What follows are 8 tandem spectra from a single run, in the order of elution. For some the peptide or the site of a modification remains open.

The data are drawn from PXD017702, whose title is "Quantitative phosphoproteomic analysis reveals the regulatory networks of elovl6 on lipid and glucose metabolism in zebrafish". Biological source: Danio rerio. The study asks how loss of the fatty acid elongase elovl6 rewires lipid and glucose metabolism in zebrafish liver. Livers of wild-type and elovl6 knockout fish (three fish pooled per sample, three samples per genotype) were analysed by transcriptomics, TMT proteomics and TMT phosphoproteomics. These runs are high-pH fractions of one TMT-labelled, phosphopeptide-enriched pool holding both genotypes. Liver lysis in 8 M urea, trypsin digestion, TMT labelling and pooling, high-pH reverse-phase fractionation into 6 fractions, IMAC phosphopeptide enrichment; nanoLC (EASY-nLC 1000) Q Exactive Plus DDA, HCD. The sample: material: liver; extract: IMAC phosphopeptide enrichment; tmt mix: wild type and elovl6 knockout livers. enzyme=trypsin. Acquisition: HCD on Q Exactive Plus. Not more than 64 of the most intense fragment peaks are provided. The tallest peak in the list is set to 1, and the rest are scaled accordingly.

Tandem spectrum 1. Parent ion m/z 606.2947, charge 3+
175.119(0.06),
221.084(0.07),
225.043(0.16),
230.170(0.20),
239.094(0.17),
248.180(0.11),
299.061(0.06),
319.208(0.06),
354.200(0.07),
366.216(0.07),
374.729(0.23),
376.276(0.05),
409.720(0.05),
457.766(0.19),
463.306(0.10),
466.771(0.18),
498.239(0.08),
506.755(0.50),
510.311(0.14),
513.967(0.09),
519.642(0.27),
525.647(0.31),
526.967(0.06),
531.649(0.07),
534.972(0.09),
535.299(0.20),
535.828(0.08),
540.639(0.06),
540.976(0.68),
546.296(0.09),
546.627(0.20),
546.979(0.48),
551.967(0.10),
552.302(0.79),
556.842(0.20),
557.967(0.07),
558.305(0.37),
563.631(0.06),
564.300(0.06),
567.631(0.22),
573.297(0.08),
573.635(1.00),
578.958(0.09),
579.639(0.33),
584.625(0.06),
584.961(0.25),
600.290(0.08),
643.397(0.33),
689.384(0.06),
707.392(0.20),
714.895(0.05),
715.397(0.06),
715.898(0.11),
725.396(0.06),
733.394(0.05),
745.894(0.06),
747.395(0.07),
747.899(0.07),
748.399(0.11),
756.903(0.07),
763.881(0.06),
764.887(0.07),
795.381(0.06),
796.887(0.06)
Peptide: (+229.16)-HRRS(+79.97)PS(+79.97)PM(+15.99)SK(+229.16)
Probability: 90%
Also possible: none
Calculated monoisotopic mass: 1815.8622 Da
Error: +0.0 ppm
From protein: Serine/arginine repetitive matrix protein 1 (srrm1, E7F1X7)
Labelled peaks: y1 (376.276) | y2 (463.306) | y4 (707.392) | y4++ (354.200) | y4-CH4SO (643.397) | y4-H2O (689.384) | b4-H3PO4++ (374.729) | b6-H3PO4++ (506.755) | precursor-H3PO4+++ (573.635) | precursor-CH4SO+++ (584.961) | precursor-H2O+++ (600.290) | tag ion (230.170)

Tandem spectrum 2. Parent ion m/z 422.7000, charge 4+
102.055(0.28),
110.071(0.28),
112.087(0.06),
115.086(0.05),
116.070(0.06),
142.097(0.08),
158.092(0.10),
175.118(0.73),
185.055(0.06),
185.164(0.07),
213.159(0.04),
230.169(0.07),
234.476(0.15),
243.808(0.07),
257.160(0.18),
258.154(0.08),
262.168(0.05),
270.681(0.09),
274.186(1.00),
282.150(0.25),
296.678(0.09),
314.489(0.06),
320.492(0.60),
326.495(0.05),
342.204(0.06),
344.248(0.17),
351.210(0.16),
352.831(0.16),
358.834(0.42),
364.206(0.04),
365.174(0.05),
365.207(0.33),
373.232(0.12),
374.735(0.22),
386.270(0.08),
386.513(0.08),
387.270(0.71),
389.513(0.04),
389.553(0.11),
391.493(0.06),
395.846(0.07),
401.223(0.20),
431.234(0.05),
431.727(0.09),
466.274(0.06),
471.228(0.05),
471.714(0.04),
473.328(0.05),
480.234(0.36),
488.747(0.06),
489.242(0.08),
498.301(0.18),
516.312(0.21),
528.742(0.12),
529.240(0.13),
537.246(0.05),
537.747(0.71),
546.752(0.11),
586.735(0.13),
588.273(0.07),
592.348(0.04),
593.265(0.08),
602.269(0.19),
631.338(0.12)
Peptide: (+229.16)-RHS(+79.97)HDDDELVR
Probability: 99%
Also possible: none
Calculated monoisotopic mass: 1686.7678 Da
Error: +1.8 ppm
From protein: Cytochrome P450 1A (cyp1a, Q8UW07)
Labelled peaks: y1 (175.118) | y2 (274.186) | y3 (387.270) | y4 (516.312) | y5 (631.338) | b1 (386.270) | b2++ (262.168) | b5++ (471.714) | b7++ (586.735) | b7+++ (391.493) | y1-NH3 (158.092) | y2-NH3 (257.160) | y4-H2O (498.301) | y6-NH3++ (365.174) | b3-H3PO4 (592.348) | b3-H3PO4++ (296.678) | b4-H3PO4++ (365.207) | b6-H3PO4++ (480.234) | b7-H3PO4++ (537.747) | b8-H3PO4++ (602.269) | int. LV-CO (185.164) | int. LV (213.159) | Imm-E (102.055) | Imm-H (110.071) | Imm-R-NH3 (112.087) | tag ion (230.169)

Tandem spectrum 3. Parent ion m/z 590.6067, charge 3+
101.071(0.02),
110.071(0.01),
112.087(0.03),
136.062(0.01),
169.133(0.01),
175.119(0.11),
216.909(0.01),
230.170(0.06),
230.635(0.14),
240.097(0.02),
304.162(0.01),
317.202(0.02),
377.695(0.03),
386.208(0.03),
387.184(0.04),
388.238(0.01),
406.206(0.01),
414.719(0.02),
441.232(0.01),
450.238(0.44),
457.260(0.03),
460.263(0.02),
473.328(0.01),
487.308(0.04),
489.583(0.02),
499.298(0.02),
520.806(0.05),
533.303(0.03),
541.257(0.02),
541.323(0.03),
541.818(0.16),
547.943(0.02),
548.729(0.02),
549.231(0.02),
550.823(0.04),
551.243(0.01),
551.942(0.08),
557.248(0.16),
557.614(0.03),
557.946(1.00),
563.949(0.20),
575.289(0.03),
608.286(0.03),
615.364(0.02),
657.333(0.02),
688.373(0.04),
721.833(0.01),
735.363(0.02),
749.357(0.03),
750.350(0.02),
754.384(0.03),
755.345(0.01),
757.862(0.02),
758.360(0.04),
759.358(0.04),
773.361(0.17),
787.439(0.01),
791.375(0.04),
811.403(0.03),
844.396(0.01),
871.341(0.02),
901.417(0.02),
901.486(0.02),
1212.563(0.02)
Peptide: (+229.16)-SAS(+79.97)GSGDAGPVDRER
Probability: 95%
Also possible: none
Calculated monoisotopic mass: 1768.7944 Da
Error: +2.2 ppm
From protein: Presenilin-2 (psen2, Q90ZE4)
Labelled peaks: y1 (175.119) | y2 (304.162) | y3 (460.263) | y3++ (230.635) | y4 (575.289) | y6++ (386.208) | y7++ (414.719) | y8++ (450.238) | y12++ (608.286) | b1 (317.202) | b2 (388.238) | b7 (871.341) | y5-NH3 (657.333) | y6-NH3 (754.384) | y6-NH3++ (377.695) | y7-NH3 (811.403) | y7-NH3++ (406.206) | y8-H2O++ (441.232) | b3-H3PO4 (457.260) | b7-H3PO4 (773.361) | b8-H3PO4 (844.396) | b9-H3PO4 (901.417) | b12-H3PO4 (1212.563) | b14-H3PO4++ (749.357) | precursor-H3PO4+++ (557.946) | Imm-R-NH3 (112.087) | tag ion (230.170)

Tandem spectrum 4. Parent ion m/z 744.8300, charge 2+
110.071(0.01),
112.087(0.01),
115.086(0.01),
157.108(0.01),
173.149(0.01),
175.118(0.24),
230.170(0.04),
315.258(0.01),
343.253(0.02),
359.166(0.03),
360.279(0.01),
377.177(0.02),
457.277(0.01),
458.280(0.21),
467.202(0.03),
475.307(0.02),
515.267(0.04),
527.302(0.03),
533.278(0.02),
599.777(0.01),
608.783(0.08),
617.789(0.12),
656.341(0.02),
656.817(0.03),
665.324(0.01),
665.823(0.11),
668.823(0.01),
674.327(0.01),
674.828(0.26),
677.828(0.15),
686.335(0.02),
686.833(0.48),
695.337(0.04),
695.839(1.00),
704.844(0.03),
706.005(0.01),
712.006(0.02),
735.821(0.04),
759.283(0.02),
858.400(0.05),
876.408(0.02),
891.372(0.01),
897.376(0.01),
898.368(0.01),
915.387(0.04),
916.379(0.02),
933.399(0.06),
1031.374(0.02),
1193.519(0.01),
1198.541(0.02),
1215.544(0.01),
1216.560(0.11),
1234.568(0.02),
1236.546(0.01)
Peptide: (+229.16)-LDS(+79.97)ESDRSDR
Probability: 60%
Also possible: (+229.16)-LDSES(+79.97)DRSDR [25%]; (+229.16)-LDSESDRS(+79.97)DR [10%]
From protein: Lipolysis-stimulated lipoprotein receptor (lsr, A0A0R4IPT5)
Labelled peaks, assuming the first: y1 (175.118) | y3 (377.177) | y4 (533.278) | y8 (1031.374) | b1 (343.253) | b2 (458.280) | y1-H2O (157.108) | y3-H2O (359.166) | y4-H2O (515.267) | y8-H3PO4 (933.399) | y8-H3PO4++ (467.202) | b3-H3PO4 (527.302) | b4-H3PO4 (656.341) | b6-H3PO4 (858.400) | b9-H3PO4 (1216.560) | b9-H3PO4++ (608.783) | a1 (315.258) | precursor-H3PO4++ (695.839) | precursor-H2O++ (735.821) | Imm-R-NH3 (112.087) | tag ion (230.170)

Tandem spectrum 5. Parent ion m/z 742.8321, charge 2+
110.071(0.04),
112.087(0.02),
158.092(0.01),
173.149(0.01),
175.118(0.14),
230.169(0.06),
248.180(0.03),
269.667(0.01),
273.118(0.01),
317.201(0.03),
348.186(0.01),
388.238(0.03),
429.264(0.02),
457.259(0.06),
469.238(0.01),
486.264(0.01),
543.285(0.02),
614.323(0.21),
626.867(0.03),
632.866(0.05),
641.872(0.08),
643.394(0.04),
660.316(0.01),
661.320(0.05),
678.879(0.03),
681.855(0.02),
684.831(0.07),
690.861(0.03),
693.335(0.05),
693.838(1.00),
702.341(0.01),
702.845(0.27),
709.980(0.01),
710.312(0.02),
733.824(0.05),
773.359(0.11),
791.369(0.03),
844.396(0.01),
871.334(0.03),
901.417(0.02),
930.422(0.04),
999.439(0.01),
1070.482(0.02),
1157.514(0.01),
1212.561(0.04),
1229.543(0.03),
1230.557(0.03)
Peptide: (+229.16)-SAS(+79.97)GSGDAGPVDR
Probability: 98%
Also possible: none
Calculated monoisotopic mass: 1483.6507 Da
Error: -0.7 ppm
From protein: Presenilin-2 (psen2, Q90ZE4)
Labelled peaks: y1 (175.118) | y4 (486.264) | y5 (543.285) | y6 (614.323) | y10 (930.422) | b1 (317.201) | b2 (388.238) | b7 (871.334) | y1-NH3 (158.092) | y2-NH3 (273.118) | y4-NH3 (469.238) | y11-H3PO4 (999.439) | y12-H3PO4 (1070.482) | b3-H3PO4 (457.259) | b7-H3PO4 (773.359) | b8-H3PO4 (844.396) | b9-H3PO4 (901.417) | b12-H3PO4 (1212.561) | precursor-H3PO4++ (693.838) | precursor-H2O++ (733.824) | Imm-R-NH3 (112.087) | tag ion (230.169)

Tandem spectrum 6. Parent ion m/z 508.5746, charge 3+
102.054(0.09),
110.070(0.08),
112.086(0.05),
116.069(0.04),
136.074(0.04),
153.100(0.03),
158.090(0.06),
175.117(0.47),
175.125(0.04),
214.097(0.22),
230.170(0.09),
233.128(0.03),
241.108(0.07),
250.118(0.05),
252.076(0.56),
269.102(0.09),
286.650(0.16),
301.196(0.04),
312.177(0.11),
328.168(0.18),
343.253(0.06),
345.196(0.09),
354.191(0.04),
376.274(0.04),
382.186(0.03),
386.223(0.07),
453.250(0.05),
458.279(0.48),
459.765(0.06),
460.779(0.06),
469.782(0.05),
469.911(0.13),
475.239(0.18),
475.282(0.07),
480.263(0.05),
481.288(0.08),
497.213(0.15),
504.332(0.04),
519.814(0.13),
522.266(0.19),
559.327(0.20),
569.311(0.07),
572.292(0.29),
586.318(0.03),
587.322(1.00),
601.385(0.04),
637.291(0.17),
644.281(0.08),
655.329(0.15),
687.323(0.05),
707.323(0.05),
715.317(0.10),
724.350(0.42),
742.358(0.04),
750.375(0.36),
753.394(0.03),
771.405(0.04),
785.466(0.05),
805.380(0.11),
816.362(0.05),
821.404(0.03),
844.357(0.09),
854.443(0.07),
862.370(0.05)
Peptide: (+229.16)-IDEPST(+79.97)PYHR
Probability: 99%
Also possible: none
Calculated monoisotopic mass: 1522.7020 Da
Error: -0.0 ppm
From protein: Protein phosphatase 1, regulatory (inhibitor) subunit 2 (ppp1r2, Q6P0J0)
Labelled peaks: y1 (175.117) | y2 (312.177) | y3 (475.239) | y4 (572.292) | y4++ (286.650) | b1 (343.253) | b2 (458.279) | b3 (587.322) | b5 (771.405) | y1-NH3 (158.090) | y5-H3PO4 (655.329) | y5-H3PO4++ (328.168) | y6-H3PO4 (742.358) | b3-H2O (569.311) | b5-H2O (753.394) | b6-H3PO4 (854.443) | a3 (559.327) | Imm-E (102.054) | Imm-H (110.070) | Imm-R-NH3 (112.086) | Imm-Y (136.074) | tag ion (230.170)

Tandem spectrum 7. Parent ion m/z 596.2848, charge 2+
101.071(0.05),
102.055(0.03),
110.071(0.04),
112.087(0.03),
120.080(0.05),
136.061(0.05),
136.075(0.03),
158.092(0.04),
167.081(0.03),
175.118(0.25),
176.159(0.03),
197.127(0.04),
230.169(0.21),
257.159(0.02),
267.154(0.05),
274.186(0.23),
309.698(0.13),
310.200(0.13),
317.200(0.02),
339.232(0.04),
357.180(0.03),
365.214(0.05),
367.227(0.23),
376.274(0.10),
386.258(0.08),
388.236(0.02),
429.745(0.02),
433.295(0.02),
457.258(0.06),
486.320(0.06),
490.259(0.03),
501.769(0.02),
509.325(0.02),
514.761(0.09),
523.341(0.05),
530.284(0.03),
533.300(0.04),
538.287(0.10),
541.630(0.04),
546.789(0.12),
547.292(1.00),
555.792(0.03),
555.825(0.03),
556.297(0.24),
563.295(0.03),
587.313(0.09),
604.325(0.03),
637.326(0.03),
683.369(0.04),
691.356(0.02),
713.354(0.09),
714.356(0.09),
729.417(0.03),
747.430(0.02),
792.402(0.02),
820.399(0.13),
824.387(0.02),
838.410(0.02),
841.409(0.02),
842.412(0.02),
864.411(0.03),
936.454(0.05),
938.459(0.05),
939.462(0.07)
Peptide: (+229.16)-SAS(+79.97)FSEVR
Probability: 99%
Also possible: none
Calculated monoisotopic mass: 1190.5536 Da
Error: +1.2 ppm
From protein: ATP-citrate synthase isoform X1 (aclya, A0AC58ILN4)
Labelled peaks: y1 (175.118) | y2 (274.186) | y4 (490.259) | y5 (637.326) | b1 (317.200) | b2 (388.236) | y1-NH3 (158.092) | y2-NH3 (257.159) | b3-H3PO4 (457.258) | b4-H3PO4 (604.325) | b5-H3PO4 (691.356) | b6-H3PO4 (820.399) | precursor-H3PO4++ (547.292) | Imm-E (102.055) | Imm-R-NH3 (112.087) | Imm-F (120.080) | tag ion (230.169)

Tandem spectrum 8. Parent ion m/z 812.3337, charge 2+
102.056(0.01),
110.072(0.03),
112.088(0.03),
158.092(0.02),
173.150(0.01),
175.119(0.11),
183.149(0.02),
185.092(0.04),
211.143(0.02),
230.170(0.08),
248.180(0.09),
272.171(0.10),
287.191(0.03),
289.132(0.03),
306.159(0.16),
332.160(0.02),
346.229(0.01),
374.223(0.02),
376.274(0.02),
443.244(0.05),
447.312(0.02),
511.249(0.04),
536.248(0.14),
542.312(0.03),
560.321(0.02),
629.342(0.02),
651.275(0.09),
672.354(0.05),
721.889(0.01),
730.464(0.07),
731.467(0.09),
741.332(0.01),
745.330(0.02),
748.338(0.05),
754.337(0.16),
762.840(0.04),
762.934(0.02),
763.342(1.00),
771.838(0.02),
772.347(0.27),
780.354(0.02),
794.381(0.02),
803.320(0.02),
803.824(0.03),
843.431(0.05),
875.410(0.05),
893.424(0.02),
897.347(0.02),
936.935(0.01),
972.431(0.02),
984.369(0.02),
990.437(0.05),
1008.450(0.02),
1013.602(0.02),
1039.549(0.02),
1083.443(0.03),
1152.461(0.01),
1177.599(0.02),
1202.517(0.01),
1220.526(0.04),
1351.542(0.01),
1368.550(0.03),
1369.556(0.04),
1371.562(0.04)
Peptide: (+229.16)-GSS(+79.97)VSMDDTEMR
Probability: 98%
Also possible: none
Calculated monoisotopic mass: 1622.6520 Da
Error: +0.5 ppm
From protein: Vesicle-associated membrane protein-associated protein A (vapa, A0AC36K3U2)
Labelled peaks: y1 (175.119) | y2 (306.159) | y4 (536.248) | y5 (651.275) | y7 (897.347) | y8 (984.369) | y9 (1083.443) | b1 (287.191) | b2 (374.223) | y1-NH3 (158.092) | y2-NH3 (289.132) | y10-H3PO4 (1152.461) | b3-H3PO4 (443.244) | b4-H3PO4 (542.312) | b5-H3PO4 (629.342) | b7-H3PO4 (875.410) | b8-H3PO4 (990.437) | b10-H3PO4 (1220.526) | a2 (346.229) | precursor-H3PO4++ (763.342) | precursor-H2O++ (803.320) | precursor-NH3++ (803.824) | Imm-E (102.056) | Imm-R-NH3 (112.088) | tag ion (230.170)